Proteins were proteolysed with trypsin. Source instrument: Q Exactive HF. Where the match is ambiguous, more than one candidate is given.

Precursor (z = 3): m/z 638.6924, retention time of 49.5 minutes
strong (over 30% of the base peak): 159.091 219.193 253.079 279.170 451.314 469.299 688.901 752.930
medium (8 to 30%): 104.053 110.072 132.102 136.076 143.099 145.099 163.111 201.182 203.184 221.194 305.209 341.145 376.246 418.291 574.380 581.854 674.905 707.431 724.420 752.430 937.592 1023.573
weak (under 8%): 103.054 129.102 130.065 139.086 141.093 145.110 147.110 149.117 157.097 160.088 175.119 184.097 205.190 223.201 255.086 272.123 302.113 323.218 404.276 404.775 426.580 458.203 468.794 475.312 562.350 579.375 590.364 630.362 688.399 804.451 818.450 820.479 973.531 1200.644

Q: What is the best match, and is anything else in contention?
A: [iTRAQ8plex]-AK[iTRAQ8plex]EPQDVAGMFL
Estimated confidence: very strong, 99%

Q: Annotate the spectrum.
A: 752.930 [b9++] | 279.170 [y2] | 469.299 [b3++] | 688.901 [b7++] | 104.053 [imm(M)] | 724.420 [b8++] | 132.102 [y1] | 581.854 [b5++] | 341.145 [int. PQD] | 376.246 [b1] | 937.592 [b3] | 818.450 [b10++] | 404.775 [b2++] | 630.362 [b6-H2O++]

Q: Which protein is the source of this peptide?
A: Leucine-rich PPR motif-containing protein, mitochondrial (C7M84_015486, A0A423SQJ1), residues 576 to 587.

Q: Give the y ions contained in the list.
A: y1 and y2.

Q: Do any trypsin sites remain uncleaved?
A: The count is 1, after K2.